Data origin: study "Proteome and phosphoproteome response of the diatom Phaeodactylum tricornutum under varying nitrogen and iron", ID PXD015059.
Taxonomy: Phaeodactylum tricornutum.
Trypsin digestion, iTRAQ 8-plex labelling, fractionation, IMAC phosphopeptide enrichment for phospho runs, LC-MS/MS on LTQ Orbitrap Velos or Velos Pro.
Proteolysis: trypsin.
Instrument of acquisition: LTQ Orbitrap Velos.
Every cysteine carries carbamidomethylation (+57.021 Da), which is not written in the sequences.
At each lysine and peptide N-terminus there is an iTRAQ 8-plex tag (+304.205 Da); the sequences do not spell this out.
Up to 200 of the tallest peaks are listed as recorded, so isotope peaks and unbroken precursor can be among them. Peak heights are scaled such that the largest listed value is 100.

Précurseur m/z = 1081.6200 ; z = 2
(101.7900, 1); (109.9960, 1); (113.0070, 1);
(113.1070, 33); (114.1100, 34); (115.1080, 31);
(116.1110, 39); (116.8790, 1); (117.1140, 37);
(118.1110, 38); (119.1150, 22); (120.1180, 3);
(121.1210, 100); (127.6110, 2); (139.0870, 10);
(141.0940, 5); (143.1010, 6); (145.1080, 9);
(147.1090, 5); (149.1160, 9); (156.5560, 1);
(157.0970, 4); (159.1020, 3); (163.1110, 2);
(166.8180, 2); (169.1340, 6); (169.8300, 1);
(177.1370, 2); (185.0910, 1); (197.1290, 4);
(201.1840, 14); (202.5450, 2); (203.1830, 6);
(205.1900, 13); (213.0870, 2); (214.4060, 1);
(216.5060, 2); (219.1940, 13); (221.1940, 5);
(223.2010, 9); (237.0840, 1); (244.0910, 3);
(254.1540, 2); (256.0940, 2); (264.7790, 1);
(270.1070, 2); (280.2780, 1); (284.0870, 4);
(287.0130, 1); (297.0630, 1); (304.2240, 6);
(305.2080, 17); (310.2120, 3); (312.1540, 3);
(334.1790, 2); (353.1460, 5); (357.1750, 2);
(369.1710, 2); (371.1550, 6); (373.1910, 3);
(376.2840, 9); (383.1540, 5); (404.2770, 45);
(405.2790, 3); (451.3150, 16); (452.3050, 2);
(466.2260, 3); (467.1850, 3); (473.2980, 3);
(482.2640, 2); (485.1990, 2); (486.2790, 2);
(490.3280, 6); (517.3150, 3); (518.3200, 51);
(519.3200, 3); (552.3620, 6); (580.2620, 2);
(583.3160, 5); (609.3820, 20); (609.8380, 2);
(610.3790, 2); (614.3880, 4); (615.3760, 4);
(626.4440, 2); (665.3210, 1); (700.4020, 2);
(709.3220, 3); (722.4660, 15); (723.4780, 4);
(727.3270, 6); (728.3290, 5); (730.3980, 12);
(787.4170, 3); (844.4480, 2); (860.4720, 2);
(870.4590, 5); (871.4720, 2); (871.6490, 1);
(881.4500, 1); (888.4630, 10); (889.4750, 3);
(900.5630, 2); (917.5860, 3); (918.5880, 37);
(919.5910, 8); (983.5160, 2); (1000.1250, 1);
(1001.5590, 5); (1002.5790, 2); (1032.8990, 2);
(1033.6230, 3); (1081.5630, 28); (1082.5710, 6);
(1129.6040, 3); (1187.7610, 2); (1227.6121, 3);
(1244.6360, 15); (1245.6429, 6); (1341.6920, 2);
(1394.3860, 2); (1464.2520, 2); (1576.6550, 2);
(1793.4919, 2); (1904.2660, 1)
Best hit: VNPDGTIQDPVLGTK
Conf.: firm
Modified residues: only the fixed ones
Monoisotopic mass: 2161.2204 Da
Precursor mass error: +2.3 ppm
Explained intensity: 70%
Cleavages seen: 14 of 14
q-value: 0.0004
Protein match: Rieske domain-containing protein (PTTT1_LOCUS2448, A0A8J9X0V7)
Residues: 55-69
Taxon: Phaeodactylum tricornutum
Observed mass: 2161.225 Da
What each peak is: y1 (451.3150); y2 (552.3620); y3 (609.3820); y4 (722.4660); y6 (918.5880); y7 (1033.6230); y7(2+) (517.3150); b1 (404.2770); b2 (518.3200); b3 (615.3760); b4 (730.3980); b5 (787.4170); b6 (888.4630); b7 (1001.5590); b8 (1129.6040); b9 (1244.6360); b10 (1341.6920); y6-18 (900.5630); b6-18 (870.4590); b9-17 (1227.6121); a1 (376.2840); a2 (490.3280); a6 (860.4720); PV-28 internal (169.1340); PD-28 internal (185.0910); PV internal (197.1290); PD internal (213.0870); QD internal (244.0910); PDG internal (270.1070); PVL internal (310.2120); DPV internal (312.1540); IQD internal (357.1750); PDGT internal (371.1550); tag ion (305.2080); reporter (113.1070); reporter (114.1100); reporter (115.1080); reporter (116.1110); reporter (117.1140); reporter (118.1110); reporter (119.1150); reporter (120.1180); reporter (121.1210); b1 isotope (405.2790); b2 isotope (519.3200); y6 isotope (919.5910); b9 isotope (1245.6429)